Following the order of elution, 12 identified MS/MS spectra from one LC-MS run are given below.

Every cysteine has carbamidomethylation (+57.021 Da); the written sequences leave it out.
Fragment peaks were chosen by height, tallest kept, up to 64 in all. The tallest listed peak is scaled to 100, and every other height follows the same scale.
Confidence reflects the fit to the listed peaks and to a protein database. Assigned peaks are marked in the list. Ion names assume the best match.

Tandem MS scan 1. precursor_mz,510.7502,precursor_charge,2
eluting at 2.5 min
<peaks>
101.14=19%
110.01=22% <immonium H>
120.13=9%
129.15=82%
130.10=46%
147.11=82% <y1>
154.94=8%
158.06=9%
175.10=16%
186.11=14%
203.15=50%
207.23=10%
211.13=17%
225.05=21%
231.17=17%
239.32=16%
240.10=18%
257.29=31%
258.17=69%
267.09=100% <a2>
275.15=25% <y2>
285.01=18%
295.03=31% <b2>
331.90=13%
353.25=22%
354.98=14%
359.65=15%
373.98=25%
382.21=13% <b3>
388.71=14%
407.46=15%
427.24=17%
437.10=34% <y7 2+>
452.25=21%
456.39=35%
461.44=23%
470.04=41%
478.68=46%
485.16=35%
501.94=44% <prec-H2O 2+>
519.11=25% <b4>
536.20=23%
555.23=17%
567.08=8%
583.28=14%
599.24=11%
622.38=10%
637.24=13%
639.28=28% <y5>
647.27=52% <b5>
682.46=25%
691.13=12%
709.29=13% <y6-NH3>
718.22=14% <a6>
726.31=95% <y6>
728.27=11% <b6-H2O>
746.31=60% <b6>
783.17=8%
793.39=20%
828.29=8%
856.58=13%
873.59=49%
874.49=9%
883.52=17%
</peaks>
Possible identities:
1. M[Oxidation]FSHQVQK: 99%
Mods: oxidation on M1; Matched intensity: 38%; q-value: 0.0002

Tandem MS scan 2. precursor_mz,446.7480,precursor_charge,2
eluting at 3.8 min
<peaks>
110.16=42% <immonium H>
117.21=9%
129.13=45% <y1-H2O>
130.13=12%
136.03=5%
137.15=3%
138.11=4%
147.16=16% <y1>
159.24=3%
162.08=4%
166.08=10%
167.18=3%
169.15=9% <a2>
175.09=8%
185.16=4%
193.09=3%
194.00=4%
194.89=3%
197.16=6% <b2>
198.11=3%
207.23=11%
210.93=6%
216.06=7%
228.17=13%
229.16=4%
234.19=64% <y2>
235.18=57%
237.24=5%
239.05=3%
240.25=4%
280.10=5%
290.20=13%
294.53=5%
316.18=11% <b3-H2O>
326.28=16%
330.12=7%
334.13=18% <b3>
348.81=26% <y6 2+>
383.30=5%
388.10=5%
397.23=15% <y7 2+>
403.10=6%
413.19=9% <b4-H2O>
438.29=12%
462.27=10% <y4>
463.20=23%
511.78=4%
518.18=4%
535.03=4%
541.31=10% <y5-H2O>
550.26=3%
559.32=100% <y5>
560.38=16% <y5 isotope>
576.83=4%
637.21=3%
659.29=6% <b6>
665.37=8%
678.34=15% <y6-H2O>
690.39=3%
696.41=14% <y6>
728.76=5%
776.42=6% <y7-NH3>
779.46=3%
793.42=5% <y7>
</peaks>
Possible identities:
1. VPHPLDSK: 99%
Mods: none; Matched intensity: 58%; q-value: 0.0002

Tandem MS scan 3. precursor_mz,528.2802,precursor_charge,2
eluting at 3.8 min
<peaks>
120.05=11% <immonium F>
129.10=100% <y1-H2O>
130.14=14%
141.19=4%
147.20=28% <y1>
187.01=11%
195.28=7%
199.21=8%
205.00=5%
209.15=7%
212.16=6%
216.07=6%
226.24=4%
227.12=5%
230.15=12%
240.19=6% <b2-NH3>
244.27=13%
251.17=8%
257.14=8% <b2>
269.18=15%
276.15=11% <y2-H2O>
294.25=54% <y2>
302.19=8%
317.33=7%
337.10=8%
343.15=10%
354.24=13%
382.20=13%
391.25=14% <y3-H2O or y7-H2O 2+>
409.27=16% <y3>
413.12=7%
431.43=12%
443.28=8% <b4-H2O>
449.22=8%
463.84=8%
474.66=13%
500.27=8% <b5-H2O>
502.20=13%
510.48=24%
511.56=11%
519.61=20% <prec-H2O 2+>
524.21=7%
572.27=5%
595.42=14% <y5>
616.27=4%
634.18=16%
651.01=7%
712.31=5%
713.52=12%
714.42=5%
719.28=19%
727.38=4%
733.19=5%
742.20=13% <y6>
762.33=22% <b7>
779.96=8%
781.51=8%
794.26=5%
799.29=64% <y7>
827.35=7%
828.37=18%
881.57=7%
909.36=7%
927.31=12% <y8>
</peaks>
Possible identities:
1. KKGFGEDFK: 99%
Mods: none; Matched intensity: 49%; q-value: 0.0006

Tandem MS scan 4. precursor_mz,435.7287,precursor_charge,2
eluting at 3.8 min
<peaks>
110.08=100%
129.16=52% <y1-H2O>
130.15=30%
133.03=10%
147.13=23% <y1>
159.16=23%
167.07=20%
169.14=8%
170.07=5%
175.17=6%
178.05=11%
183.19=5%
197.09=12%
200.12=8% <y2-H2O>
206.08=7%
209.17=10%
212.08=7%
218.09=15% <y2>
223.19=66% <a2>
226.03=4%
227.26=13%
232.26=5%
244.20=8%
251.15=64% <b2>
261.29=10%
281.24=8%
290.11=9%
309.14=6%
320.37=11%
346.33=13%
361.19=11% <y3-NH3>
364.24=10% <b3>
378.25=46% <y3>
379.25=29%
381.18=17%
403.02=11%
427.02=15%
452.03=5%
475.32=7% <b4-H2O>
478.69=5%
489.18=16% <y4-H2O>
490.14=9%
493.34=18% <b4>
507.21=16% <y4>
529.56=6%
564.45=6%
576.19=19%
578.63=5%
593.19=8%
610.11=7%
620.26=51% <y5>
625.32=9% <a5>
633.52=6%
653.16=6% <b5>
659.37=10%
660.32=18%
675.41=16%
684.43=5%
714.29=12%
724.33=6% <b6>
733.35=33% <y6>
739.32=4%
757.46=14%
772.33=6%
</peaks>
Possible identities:
1. HLLECAK: 99%
Mods: only the fixed ones; Matched intensity: 44%; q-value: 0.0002

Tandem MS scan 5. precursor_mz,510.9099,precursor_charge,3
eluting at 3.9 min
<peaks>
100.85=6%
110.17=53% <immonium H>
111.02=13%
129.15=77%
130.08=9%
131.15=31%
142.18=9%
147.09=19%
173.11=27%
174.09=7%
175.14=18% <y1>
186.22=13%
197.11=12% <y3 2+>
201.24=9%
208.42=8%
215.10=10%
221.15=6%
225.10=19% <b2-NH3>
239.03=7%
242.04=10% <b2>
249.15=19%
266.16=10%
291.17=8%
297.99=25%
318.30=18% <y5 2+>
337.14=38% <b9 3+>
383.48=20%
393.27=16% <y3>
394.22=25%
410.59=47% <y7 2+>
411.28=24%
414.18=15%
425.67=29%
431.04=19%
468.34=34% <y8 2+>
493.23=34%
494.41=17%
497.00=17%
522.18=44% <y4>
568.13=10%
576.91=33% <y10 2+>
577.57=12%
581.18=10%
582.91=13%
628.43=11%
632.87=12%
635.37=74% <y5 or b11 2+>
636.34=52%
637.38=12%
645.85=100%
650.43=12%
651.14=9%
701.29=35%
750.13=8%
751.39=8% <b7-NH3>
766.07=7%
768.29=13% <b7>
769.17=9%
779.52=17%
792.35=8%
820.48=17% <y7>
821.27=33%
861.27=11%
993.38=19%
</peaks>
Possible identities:
1. LQHCGDGKLEMSR: 99%
Mods: only the fixed ones; Matched intensity: 33%; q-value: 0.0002

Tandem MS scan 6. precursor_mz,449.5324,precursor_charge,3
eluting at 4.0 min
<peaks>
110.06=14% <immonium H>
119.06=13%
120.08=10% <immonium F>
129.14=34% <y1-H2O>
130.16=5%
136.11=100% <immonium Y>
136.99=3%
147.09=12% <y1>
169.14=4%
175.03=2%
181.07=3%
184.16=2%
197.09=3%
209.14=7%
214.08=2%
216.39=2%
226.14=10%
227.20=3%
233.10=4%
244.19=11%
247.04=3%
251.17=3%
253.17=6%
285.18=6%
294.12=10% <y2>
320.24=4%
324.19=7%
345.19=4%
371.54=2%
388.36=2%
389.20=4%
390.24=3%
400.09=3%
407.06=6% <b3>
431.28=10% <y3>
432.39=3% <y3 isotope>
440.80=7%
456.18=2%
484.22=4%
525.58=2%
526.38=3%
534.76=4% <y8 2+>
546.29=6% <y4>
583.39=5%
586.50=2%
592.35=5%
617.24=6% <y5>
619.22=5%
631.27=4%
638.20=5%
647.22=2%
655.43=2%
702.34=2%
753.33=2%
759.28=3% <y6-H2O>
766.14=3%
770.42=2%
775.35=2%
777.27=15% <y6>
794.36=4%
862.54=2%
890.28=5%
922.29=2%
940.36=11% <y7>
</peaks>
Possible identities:
1. YDKYCADHFK: 99%
Mods: only the fixed ones; Matched intensity: 56%; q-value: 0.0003

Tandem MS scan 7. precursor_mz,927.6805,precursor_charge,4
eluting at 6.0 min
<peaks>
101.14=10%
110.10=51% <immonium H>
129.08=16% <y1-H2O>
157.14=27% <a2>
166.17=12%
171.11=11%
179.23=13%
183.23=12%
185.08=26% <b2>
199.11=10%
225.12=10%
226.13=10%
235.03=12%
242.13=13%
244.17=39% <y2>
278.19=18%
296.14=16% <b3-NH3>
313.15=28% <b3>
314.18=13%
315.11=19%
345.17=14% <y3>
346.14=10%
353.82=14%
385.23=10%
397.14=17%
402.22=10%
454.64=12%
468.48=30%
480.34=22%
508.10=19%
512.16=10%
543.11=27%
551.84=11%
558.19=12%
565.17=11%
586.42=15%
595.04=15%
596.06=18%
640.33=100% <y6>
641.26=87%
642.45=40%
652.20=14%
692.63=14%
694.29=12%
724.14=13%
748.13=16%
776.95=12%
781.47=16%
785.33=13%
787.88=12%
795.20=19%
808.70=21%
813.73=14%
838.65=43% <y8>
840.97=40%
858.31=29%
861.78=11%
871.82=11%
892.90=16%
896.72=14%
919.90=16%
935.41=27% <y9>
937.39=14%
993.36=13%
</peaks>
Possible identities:
1. ALQADSPHSSSGMSEVHSPGEHSGQSQGPPTPPTTPK: 90%
Mods: none; Matched intensity: 30%; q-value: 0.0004

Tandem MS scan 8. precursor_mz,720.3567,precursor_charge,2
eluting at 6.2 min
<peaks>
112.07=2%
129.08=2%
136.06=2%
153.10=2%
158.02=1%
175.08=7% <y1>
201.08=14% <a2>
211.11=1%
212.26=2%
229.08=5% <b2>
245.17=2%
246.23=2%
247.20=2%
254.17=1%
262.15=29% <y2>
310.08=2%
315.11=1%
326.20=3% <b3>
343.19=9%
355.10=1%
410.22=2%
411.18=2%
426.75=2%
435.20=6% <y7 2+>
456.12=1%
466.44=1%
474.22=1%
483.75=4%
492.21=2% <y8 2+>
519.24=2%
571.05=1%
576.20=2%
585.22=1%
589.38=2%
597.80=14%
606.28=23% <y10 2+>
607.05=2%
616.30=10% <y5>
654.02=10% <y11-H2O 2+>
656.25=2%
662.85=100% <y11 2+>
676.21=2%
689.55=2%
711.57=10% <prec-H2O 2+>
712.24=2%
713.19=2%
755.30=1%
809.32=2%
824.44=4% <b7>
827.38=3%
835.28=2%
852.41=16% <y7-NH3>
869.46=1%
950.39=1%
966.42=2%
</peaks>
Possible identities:
1. DLPMNPRPQESR: 99%
Mods: none; Matched intensity: 73%; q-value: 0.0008

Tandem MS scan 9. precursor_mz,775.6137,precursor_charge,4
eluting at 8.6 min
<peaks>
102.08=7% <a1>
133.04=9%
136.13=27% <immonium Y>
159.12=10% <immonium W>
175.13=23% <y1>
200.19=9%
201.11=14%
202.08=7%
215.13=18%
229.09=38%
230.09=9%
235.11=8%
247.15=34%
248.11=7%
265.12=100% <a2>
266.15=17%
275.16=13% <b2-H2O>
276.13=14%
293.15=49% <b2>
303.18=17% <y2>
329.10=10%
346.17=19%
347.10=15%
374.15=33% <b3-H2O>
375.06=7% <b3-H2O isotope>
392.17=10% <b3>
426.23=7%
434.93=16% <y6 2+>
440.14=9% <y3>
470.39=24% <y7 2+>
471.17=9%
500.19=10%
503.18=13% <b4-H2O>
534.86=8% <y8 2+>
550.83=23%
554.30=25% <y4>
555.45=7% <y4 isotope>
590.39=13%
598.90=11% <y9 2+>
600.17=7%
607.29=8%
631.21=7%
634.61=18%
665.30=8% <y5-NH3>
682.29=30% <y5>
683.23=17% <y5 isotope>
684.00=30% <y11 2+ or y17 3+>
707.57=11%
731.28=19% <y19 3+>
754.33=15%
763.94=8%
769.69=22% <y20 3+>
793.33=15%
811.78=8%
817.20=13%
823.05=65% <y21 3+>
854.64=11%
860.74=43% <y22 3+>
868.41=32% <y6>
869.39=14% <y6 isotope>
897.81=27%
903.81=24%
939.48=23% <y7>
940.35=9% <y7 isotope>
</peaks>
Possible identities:
1. EYVELCDAAGRPDQEVAQEAWQNHKR: 99%
Mods: only the fixed ones; Matched intensity: 61%; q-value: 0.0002

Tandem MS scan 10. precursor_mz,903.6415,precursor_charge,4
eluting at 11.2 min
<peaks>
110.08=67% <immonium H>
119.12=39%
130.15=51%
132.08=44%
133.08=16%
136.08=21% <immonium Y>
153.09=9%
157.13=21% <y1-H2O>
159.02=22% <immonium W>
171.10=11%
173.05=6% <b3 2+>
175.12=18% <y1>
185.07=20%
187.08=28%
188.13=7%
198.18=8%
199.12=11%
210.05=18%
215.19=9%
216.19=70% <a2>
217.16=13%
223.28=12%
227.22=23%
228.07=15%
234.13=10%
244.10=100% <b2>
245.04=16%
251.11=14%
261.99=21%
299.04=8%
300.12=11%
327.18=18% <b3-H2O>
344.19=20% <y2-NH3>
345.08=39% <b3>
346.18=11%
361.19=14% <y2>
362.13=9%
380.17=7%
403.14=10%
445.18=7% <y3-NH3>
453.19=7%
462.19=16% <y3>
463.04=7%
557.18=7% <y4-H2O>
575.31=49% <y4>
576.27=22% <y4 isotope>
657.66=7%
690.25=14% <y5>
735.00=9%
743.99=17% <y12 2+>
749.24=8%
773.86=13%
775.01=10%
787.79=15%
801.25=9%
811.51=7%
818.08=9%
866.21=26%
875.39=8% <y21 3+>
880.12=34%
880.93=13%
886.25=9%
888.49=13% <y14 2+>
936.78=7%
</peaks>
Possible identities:
1. GWTCPSPDSTREDLAYCEHLSDSQEDITWR: 90%
Mods: only the fixed ones; Matched intensity: 47%; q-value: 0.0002

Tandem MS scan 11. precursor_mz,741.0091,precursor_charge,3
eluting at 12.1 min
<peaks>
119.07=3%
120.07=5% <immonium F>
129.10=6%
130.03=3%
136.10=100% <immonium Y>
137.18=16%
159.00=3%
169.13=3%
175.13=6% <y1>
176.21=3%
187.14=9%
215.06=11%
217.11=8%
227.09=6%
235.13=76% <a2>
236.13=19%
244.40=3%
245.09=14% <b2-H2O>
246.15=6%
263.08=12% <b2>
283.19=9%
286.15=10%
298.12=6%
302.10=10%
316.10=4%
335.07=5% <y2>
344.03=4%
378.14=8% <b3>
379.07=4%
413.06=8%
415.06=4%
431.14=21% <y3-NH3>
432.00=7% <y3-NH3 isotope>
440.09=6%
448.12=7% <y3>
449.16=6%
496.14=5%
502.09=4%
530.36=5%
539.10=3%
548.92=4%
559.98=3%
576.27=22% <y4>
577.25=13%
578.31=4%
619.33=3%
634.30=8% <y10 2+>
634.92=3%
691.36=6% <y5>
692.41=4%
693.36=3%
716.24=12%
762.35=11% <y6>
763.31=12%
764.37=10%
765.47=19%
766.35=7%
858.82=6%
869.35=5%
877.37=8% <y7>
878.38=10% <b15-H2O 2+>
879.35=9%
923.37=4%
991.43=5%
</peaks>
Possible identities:
1. YVDEGEVYFELDADKICR: 99%
Mods: only the fixed ones; Matched intensity: 51%; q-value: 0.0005

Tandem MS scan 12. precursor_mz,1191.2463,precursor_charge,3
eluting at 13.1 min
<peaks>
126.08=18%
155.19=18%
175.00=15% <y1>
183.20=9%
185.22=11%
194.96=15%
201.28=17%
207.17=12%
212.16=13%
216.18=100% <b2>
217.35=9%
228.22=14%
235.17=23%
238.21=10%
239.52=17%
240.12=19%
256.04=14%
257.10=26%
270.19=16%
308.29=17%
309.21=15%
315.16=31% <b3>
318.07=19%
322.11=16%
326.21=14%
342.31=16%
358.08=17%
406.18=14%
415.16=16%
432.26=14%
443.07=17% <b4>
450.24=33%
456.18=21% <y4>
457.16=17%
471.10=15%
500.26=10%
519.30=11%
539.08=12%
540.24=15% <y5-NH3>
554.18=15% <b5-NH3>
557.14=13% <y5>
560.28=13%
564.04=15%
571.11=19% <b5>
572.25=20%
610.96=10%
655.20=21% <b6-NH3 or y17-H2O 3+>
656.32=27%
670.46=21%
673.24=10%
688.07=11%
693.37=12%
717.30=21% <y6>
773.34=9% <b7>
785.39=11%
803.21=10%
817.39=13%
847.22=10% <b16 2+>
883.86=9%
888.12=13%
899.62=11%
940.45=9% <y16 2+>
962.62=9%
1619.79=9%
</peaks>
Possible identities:
1. TNVQQTTDLEIPPPGTPHSELLEEVECTPSPR: 90%
Mods: only the fixed ones; Matched intensity: 30%; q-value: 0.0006

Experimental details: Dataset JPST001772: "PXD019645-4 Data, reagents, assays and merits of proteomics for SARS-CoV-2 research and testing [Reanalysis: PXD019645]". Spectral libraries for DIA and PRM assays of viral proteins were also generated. Cell lysates digested, fractionated, analysed by LC-MS/MS on an Orbitrap Fusion Lumos. The protein sample was treated with trypsin for digestion. Recorded on Orbitrap Fusion Lumos. Expect fragment mass errors of up to 0.5 m/z.